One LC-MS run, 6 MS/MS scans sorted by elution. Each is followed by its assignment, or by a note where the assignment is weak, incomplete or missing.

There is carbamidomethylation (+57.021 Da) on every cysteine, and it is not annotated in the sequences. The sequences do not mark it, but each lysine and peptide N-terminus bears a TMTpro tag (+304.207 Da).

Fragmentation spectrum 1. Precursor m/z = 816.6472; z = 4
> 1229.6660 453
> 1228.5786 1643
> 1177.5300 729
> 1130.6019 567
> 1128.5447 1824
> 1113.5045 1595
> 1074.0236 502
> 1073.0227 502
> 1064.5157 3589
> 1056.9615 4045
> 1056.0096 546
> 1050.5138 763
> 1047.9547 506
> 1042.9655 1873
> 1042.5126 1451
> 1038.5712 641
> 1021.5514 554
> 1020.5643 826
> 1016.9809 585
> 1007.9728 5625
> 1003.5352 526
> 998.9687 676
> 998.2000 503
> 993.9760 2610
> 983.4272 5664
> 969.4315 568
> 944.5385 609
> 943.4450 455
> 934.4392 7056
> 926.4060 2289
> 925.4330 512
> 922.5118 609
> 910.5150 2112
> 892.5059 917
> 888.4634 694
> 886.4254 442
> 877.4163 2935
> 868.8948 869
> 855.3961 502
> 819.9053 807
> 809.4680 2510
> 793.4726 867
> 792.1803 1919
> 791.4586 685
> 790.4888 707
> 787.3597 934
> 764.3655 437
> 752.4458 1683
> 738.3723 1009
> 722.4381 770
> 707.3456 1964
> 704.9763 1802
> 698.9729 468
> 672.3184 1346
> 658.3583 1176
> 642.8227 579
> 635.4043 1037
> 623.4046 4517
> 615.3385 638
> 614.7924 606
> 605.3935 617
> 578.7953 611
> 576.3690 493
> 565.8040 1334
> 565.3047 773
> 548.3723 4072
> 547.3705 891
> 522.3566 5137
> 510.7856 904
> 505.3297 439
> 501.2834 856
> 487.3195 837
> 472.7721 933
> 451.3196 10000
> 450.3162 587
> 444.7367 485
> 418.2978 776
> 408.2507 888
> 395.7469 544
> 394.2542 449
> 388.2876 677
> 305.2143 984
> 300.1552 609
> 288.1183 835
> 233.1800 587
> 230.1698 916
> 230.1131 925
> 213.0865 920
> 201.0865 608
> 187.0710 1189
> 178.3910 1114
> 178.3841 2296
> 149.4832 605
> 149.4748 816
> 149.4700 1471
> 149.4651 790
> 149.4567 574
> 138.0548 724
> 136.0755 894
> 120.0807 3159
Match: IS[+79.9663]FRPGNQECYDNFLQTGETAK
Estimated probability: 0.99
Close rivals: nothing close
Calculated monoisotopic mass: 3262.5615 Da; Mass error: -0.6 ppm; Source protein: Solute carrier family 12 member 1 (Slc12a1, P55014); Protein positions: 56-77; Measured neutral mass: 3262.560 Da
Peaks accounted for: 451.3196: y1 +K, 522.3566: y2 +A, 623.4046: y3 +T, 752.4458: y4 +E, 809.4680: y5 +G, 910.5150: y6 +T, 1038.5712: y7 +Q, 418.2978: b1 +I, 888.4634: b4 +S[+79.9663]FR, 444.7367: b4 2+, 578.7953: b7 2+ +PGN, 642.8227: b8 2+ +Q, 707.3456: b9 2+ +E, 787.3597: b10 2+ +C, 868.8948: b11 2+ +Y, 926.4060: b12 2+ +D, 983.4272: b13 2+ +N, 1056.9615: b14 2+ +F, 1113.5045: b15 2+ +L, 1177.5300: b16 2+ +Q, 505.3297: y2-NH3, 605.3935: y3-H2O, 791.4586: y5-H2O, 892.5059: y6-H2O, 1020.5643: y7-H2O, 1021.5514: y7-NH3, 510.7856: y7-H2O 2+, 487.3195: b2-H3PO4, 790.4888: b4-H3PO4, 395.7469: b4-H3PO4 2+, 658.3583: b9-H3PO4 2+, 738.3723: b10-H3PO4 2+, 819.9053: b11-H3PO4 2+, 877.4163: b12-H3PO4 2+, 934.4392: b13-H3PO4 2+, 1007.9728: b14-H3PO4 2+, 1047.9547: b14-H2O 2+, 1064.5157: b15-H3PO4 2+, 1128.5447: b16-H3PO4 2+, 187.0710: int. GE, 230.1131: int. QT, 288.1183: int. TGE, 120.0807: imm. F, 136.0755: imm. Y, 305.2143: intact tag

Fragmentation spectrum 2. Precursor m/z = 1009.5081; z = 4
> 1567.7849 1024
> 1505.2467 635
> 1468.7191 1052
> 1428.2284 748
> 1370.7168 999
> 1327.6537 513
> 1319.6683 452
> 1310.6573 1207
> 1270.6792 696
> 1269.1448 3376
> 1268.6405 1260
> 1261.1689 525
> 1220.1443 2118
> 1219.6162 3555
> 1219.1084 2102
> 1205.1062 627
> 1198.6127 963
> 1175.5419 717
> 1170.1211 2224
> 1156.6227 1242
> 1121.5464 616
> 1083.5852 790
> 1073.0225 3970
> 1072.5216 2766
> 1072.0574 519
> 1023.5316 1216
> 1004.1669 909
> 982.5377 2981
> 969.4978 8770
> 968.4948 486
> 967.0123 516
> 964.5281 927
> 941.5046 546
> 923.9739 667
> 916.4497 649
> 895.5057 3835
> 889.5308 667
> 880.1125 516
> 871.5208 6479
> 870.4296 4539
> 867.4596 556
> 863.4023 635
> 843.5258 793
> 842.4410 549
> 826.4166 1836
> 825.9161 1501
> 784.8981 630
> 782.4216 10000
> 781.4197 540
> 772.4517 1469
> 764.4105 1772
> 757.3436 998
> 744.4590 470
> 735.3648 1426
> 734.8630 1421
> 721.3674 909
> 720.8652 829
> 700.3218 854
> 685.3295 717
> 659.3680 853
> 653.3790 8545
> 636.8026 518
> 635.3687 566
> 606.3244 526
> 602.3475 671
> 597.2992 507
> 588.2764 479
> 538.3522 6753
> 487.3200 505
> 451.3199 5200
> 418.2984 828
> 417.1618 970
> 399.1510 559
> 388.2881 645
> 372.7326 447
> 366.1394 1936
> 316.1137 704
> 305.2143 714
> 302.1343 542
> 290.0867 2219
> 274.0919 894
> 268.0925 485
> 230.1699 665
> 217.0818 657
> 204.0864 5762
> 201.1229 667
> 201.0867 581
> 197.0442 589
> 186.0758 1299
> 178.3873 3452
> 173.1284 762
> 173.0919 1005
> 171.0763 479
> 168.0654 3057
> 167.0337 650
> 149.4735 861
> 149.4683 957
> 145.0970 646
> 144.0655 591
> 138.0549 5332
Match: LS[+79.9663]DGLVPSQGNIEHPTGGPPVVTAEDTSLEDSK
Estimated probability: 0.99
Close rivals: nothing close
Calculated monoisotopic mass: 4034.0018 Da; Mass error: +0.4 ppm; Source protein: Ankyrin-3 (Ank3, G5E8K5); Protein positions: 1631-1663; Measured neutral mass: 4034.003 Da
Peaks accounted for: 451.3199: y1 +K, 538.3522: y2 +S, 653.3790: y3 +D, 782.4216: y4 +E, 895.5057: y5 +L, 982.5377: y6 +S, 1083.5852: y7 +T, 1198.6127: y8 +D, 1327.6537: y9 +E, 418.2984: b1 +L, 700.3218: b3 +S[+79.9663]D, 757.3436: b4 +G, 870.4296: b5 +L, 969.4978: b6 +V, 916.4497: b14 2+, 1072.5216: b18 2+, 1219.1084: b21 2+ +PPV, 1268.6405: b22 2+ +V, 635.3687: y3-H2O, 764.4105: y4-H2O, 964.5281: y6-H2O, 487.3200: b2-H3PO4, 602.3475: b3-H3PO4, 659.3680: b4-H3PO4, 772.4517: b5-H3PO4, 871.5208: b6-H3PO4, 867.4596: b14-H3PO4 2+, 1023.5316: b18-H3PO4 2+, 1072.0574: b19-H3PO4 2+, 1170.1211: b21-H3PO4 2+, 842.4410: a5, 941.5046: a6, 145.0970: int. TA-CO, 173.0919: int. TA, 173.1284: int. VT-CO, 201.0867: int. AE, 201.1229: int. VT, 217.0818: int. DT, 302.1343: int. TAE, 316.1137: int. AED, 417.1618: int. TAED, 597.2992: int. PSQGNI, 305.2143: intact tag, 1073.0225: b18 2+ 13C, 1219.6162: b21 2+ 13C, 1269.1448: b22 2+ 13C

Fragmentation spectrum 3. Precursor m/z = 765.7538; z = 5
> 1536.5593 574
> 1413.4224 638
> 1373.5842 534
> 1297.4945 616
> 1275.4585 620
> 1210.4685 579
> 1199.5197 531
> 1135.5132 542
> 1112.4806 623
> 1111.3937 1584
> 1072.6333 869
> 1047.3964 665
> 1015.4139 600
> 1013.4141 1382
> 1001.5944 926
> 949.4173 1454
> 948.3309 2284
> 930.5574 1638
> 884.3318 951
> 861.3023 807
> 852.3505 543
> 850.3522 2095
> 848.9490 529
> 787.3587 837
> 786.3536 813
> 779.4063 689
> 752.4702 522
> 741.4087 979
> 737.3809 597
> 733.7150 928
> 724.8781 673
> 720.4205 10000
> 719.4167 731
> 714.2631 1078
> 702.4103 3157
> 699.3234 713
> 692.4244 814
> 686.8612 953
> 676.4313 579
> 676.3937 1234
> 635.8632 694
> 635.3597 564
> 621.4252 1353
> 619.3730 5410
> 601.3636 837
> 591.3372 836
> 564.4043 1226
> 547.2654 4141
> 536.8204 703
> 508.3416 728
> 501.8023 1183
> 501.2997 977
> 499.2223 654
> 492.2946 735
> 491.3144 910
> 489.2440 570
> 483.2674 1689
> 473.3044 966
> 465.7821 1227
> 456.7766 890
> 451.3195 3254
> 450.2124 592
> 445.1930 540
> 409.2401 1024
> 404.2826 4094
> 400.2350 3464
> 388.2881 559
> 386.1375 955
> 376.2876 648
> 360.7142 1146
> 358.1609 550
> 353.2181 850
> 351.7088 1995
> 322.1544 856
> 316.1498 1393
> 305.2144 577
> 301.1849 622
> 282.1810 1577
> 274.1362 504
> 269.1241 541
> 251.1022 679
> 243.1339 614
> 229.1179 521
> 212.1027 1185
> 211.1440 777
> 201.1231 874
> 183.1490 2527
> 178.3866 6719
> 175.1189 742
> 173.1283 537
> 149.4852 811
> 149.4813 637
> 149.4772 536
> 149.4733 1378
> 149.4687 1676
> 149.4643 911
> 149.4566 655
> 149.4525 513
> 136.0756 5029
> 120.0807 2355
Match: VSQTPIAAGTGPNFSLSDLESSSYYSM[+15.9949]S[+79.9663]PGAM[+15.9949]R
Estimated probability: 0.90
Close rivals: nothing close
Calculated monoisotopic mass: 3823.7283 Da; Mass error: +1.1 ppm; Source protein: Nuclear factor 1 A-type (Nfia, Q02780); Protein positions: 254-286; Measured neutral mass: 3823.733 Da
Peaks accounted for: 175.1189: y1 +R, 322.1544: y2 +M[+15.9949], 450.2124: y4 +GA, 547.2654: y5 +P, 274.1362: y5 2+, 714.2631: y6 +S[+79.9663], 861.3023: y7 +M[+15.9949], 948.3309: y8 +S, 1111.3937: y9 +Y, 404.2826: b1 +V, 491.3144: b2 +S, 619.3730: b3 +Q, 720.4205: b4 +T, 930.5574: b6 +PI, 1001.5944: b7 +A, 1072.6333: b8 +A, 483.2674: y5-CH4SO, 850.3522: y8-H3PO4, 884.3318: y8-CH4SO, 1013.4141: y9-H3PO4, 1047.3964: y9-CH4SO, 1210.4685: y10-CH4SO, 1297.4945: y11-CH4SO, 473.3044: b2-H2O, 601.3636: b3-H2O, 702.4103: b4-H2O, 376.2876: a1, 692.4244: a4, 173.1283: int. SL-CO, 183.1490: int. PI-CO, 201.1231: int. SL, 211.1440: int. PI, 212.1027: int. PN, 229.1179: int. DL, 243.1339: int. LE, 251.1022: int. SY, 269.1241: int. GPN, 282.1810: int. PIA, 316.1498: int. LSD, 353.2181: int. PIAA, 358.1609: int. DLE, 445.1930: int. SDLE, 120.0807: imm. F, 136.0756: imm. Y, 305.2144: intact tag

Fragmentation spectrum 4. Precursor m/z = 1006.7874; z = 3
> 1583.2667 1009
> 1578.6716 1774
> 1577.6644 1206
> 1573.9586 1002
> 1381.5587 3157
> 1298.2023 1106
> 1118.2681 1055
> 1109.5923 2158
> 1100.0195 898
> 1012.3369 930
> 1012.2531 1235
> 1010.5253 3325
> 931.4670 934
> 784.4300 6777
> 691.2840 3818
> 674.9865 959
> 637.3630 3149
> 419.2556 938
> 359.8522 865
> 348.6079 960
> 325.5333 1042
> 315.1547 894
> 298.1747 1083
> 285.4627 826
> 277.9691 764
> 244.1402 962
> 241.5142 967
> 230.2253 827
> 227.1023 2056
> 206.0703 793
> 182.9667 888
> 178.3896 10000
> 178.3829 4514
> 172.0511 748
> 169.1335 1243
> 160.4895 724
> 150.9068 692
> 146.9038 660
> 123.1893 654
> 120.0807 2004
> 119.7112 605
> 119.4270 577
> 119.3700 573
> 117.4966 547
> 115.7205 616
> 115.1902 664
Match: NAFFPEVFSPVPAEDESHEQDS[+79.9663]R
Estimated probability: 0.70
Close rivals: NAFFPEVFSPVPAEDES[+79.9663]HEQDSR (0.20)
Source protein: Mitotic interactor and substrate of PLK1 (Misp, Q9D279); Protein positions: 533-555; Measured neutral mass: 3017.340 Da
Peaks accounted for under the best match: 419.2556: b1 +N, 637.3630: b3 +AF, 784.4300: b4 +F, 1010.5253: b6 +PE, 1109.5923: b7 +V, 244.1402: y2-H3PO4, 1381.5587: y12-H3PO4, 691.2840: y12-H3PO4 2+, 120.0807: imm. F

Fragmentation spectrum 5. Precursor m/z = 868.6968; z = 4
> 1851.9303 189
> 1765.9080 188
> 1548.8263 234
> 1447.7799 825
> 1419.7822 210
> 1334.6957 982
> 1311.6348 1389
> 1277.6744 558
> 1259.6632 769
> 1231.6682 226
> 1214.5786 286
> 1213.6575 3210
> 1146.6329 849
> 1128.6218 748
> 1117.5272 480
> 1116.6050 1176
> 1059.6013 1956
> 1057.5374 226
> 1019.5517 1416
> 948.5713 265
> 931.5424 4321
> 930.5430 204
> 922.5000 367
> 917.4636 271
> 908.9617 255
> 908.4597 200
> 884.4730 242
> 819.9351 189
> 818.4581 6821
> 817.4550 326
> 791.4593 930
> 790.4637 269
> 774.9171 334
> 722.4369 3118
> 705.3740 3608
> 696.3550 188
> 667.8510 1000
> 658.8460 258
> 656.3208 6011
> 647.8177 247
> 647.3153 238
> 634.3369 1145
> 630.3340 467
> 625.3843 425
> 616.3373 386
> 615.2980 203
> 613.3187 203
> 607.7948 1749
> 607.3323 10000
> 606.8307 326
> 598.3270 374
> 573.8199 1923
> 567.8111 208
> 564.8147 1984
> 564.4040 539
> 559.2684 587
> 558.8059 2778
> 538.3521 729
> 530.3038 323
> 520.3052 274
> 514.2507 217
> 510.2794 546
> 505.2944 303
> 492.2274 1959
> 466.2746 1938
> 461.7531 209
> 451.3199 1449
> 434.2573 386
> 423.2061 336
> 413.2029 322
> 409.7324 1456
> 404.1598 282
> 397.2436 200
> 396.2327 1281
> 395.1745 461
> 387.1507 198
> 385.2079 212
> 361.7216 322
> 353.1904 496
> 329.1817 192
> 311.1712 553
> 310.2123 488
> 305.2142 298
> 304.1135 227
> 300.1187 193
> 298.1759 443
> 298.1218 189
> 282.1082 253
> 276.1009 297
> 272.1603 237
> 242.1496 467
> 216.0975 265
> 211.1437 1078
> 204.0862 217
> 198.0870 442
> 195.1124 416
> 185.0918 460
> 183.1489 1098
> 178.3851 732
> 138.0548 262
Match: EAEALLQSMGLTTDSPIVPPPMS[+79.9663]PSSK
Estimated probability: 0.99
Close rivals: nothing close
Calculated monoisotopic mass: 3470.7575 Da; Mass error: +0.2 ppm; Source protein: Cytoplasmic dynein 1 intermediate chain 2 (Dync1i2, O88487); Protein positions: 59-85; Measured neutral mass: 3470.758 Da
Peaks accounted for: 451.3199: y1 +K, 538.3521: y2 +S, 625.3843: y3 +S, 722.4369: y4 +P, 361.7216: y4 2+, 1117.5272: y7 +PMS[+79.9663], 559.2684: y7 2+, 1214.5786: y8 +P, 607.7948: y8 2+, 1311.6348: y9 +P, 656.3208: y9 2+, 434.2573: b1 +E, 505.2944: b2 +A, 634.3369: b3 +E, 705.3740: b4 +A, 818.4581: b5 +L, 931.5424: b6 +L, 1059.6013: b7 +Q, 1146.6329: b8 +S, 1277.6744: b9 +M, 1334.6957: b10 +G, 1447.7799: b11 +L, 1548.8263: b12 +T, 1851.9303: b15 +TDS, 791.4593: y5-H3PO4, 396.2327: y5-H3PO4 2+, 922.5000: y6-H3PO4, 461.7531: y6-H3PO4 2+, 1019.5517: y7-H3PO4, 510.2794: y7-H3PO4 2+, 1116.6050: y8-H3PO4, 558.8059: y8-H3PO4 2+, 1213.6575: y9-H3PO4, 607.3323: y9-H3PO4 2+, 647.3153: y9-H2O 2+, 1128.6218: b8-H2O, 1259.6632: b9-H2O, 790.4637: a5, 1419.7822: a11, 183.1489: int. PI-CO, 185.0918: int. SP, 195.1124: int. PP, 198.0870: int. QS-H2O, 211.1437: int. PI, 216.0975: int. QS, 242.1496: int. LQ, 272.1603: int. GLT, 276.1009: int. SMG, 282.1082: int. DSP-H2O, 298.1759: int. SPI, 300.1187: int. DSP, 304.1135: int. TDS, 310.2123: int. PIV, 311.1712: int. LQS-H2O, 329.1817: int. LQS, 385.2079: int. AEAL, 397.2436: int. SPIV, 404.1598: int. QSMG, 413.2029: int. DSPI, 423.2061: int. PPPM, 305.2142: intact tag, 647.8177: y9-H2O 2+ 13C

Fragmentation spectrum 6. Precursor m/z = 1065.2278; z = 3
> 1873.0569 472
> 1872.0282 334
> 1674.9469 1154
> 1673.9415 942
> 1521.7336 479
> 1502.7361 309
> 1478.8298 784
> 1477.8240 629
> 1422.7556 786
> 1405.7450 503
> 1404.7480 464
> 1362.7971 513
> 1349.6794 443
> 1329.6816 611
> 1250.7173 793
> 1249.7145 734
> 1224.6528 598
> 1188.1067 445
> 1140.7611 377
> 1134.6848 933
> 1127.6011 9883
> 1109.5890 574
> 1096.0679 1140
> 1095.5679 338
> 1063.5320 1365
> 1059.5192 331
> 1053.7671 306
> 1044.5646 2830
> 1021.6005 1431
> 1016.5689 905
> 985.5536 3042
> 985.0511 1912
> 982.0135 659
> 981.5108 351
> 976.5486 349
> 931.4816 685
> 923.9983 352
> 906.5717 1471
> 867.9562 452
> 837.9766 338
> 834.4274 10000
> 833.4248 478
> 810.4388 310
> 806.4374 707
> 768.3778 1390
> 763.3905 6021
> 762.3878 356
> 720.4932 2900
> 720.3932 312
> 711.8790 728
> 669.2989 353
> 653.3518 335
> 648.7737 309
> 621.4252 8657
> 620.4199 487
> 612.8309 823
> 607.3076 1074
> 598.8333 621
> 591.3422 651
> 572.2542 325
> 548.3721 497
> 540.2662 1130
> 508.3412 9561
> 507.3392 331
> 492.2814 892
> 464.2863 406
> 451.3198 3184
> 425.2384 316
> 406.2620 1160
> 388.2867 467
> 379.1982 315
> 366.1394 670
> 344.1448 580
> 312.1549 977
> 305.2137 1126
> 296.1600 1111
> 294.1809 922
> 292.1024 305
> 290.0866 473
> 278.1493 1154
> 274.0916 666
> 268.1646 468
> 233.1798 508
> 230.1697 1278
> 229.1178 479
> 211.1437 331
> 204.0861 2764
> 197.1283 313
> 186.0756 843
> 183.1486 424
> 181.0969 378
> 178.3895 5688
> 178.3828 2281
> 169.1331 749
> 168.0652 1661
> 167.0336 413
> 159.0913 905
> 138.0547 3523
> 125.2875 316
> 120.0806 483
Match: TGQGDAPLT[+79.9663]PPTPVDLDLDWVLGK
Estimated probability: 0.99
Close rivals: nothing close
Calculated monoisotopic mass: 3192.6605 Da; Mass error: +0.3 ppm; Source protein: Phosphoribosylformylglycinamidine synthase (Pfas, Q5SUR0); Protein positions: 611-634; Measured neutral mass: 3192.662 Da
Peaks accounted for: 451.3198: y1 +K, 508.3412: y2 +G, 621.4252: y3 +L, 720.4932: y4 +V, 906.5717: y5 +W, 1021.6005: y6 +D, 1134.6848: y7 +L, 1249.7145: y8 +D, 1362.7971: y9 +L, 1477.8240: y10 +D, 1673.9415: y12 +PV, 1872.0282: y14 +PT, 985.0511: y15 2+ +P, 406.2620: b1 +T, 591.3422: b3 +GQ, 763.3905: b5 +GD, 834.4274: b6 +A, 931.4816: b7 +P, 1044.5646: b8 +L, 1127.6011: b9-H3PO4, 1224.6528: b10-H3PO4, 1422.7556: b12-H3PO4, 806.4374: a6, 1016.5689: a8, 169.1331: int. PV-CO, 183.1486: int. PL-CO, 197.1283: int. PV, 211.1437: int. PL, 229.1178: int. DL, 278.1493: int. PPT-H2O, 296.1600: int. PPT, 312.1549: int. PVD, 344.1448: int. DLD, 425.2384: int. PVDL, 492.2814: int. PPTPV, 540.2662: int. PVDLD, 607.3076: int. PPTPVD, 653.3518: int. PVDLDL, 159.0913: imm. W, 305.2137: intact tag, 985.5536: y15 2+ 13C, 1250.7173: y8 13C, 1478.8298: y10 13C, 1674.9469: y12 13C, 1873.0569: y14 13C

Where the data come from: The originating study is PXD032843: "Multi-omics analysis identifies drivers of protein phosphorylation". The sample was obtained from Mus musculus. Urea lysis, reduction/alkylation, Lys-C/trypsin digestion, TMT16plex (heart, kidney) or TMT11plex (liver) labelling with pooled reference channel, Fe-NTA phosphopeptide enrichment; nanoLC on Orbitrap Eclipse/Lumos, SPS-MS3, FAIMS. Conditions of this sample: strain: Collaborative Cross strains (mixed in multiplex); material: kidney; treatment: fasted 6 hours; extract: Fe-NTA phosphopeptide enrichment; multiplexed samples: male and female mice of 58 Collaborative Cross strains plus pooled reference. Enzymatic digestion was performed using trypsin. Fragmentation mode: HCD.